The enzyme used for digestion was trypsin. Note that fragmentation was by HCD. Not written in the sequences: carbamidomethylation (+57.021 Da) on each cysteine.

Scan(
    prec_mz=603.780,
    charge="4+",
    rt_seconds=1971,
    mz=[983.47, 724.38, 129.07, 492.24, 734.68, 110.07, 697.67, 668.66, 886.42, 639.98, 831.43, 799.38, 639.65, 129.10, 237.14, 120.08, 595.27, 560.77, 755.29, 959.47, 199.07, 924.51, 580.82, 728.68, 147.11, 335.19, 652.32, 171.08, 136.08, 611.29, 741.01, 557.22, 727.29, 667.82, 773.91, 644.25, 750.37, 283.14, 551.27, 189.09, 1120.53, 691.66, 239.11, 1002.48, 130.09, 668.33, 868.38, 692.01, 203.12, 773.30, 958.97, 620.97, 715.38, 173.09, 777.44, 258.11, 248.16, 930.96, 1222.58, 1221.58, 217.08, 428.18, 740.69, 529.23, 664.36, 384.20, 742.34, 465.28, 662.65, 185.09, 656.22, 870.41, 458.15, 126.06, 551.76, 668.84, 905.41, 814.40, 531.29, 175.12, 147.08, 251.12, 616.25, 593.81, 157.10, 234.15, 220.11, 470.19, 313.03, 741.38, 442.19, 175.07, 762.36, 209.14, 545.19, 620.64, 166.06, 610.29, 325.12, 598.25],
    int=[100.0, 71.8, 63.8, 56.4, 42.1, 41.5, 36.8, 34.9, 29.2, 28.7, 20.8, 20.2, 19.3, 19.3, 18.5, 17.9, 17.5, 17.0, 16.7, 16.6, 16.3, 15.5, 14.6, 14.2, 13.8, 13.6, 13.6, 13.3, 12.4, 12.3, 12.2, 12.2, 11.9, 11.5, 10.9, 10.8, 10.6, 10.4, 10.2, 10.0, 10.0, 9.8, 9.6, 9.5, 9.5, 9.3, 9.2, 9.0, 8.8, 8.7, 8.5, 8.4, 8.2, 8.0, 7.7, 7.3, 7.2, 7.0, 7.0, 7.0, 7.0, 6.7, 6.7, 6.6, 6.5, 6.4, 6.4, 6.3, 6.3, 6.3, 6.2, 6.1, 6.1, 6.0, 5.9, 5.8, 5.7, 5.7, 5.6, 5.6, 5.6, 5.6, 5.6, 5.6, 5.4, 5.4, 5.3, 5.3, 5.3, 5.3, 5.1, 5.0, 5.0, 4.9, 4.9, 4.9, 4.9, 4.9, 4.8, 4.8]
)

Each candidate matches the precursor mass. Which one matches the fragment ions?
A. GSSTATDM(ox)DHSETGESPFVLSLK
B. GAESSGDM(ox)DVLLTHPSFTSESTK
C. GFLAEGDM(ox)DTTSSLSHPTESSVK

B, which is GAESSGDM(ox)DVLLTHPSFTSESTK.

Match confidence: high
Matched peaks: 147.11 (y1), 248.16 (y2), 335.19 (y3), 551.27 (y5), 652.32 (y6), 799.38 (y7), 886.42 (y8), 983.47 (y9), 492.24 (y9++), 1120.53 (y10), 560.77 (y10++), 1221.58 (y11), 611.29 (y11++), 724.38 (y13++), 773.91 (y14++), 831.43 (y15++), 129.07 (b2), 258.11 (b3), 129.10 (y1-H2O), 130.09 (y1-NH3), 551.76 (y10-H2O++), 715.38 (y13-H2O++), 147.08 (internal SS-CO), 157.10 (internal PS-CO), 171.08 (internal TS-H2O), 175.07 (internal SS), 185.09 (internal PS), 189.09 (internal TS), 199.07 (internal ES-H2O), 217.08 (internal ES), 239.11 (internal TH), 465.28 (internal LLTH), 110.07 (immonium H), 120.08 (immonium F), 1222.58 (y11 13C)